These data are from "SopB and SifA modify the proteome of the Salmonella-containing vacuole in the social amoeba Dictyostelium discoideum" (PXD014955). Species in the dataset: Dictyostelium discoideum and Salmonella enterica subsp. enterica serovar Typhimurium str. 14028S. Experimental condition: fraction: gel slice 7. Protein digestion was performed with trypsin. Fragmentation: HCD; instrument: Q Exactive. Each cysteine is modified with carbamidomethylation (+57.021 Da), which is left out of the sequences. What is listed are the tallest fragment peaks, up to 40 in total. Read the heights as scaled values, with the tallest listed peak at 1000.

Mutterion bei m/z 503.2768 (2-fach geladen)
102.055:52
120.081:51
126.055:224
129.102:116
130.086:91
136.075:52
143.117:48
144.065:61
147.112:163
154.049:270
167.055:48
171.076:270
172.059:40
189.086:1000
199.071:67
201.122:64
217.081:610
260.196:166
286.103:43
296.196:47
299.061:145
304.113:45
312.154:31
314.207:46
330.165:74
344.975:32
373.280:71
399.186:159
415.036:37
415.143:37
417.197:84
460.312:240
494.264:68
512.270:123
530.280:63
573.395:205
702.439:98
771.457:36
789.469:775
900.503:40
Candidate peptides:
  SESEISLLK: 99%
Formula: C43H76N10O17
Precursor mass error: +0.1 ppm
Matched intensity: 71%
Bonds covered: 7 of 8
Peak annotations:
mz,ion
102.055,immonium E
129.102,y(1)-18
130.086,y(1)-17
147.112,y(1)
189.086,a(2)
199.071,b(2)-18
201.122,internal-IS
217.081,b(2)
260.196,y(2)
286.103,b(3)-18
296.196,internal-ISL-18
304.113,b(3)
312.154,internal-SEI-18
314.207,internal-ISL
330.165,internal-SEI
373.280,y(3)
415.143,b(4)-18
417.197,internal-SEIS
460.312,y(4)
573.395,y(5)
702.439,y(6)
771.457,y(7)-18
789.469,y(7)
900.503,y(8)-18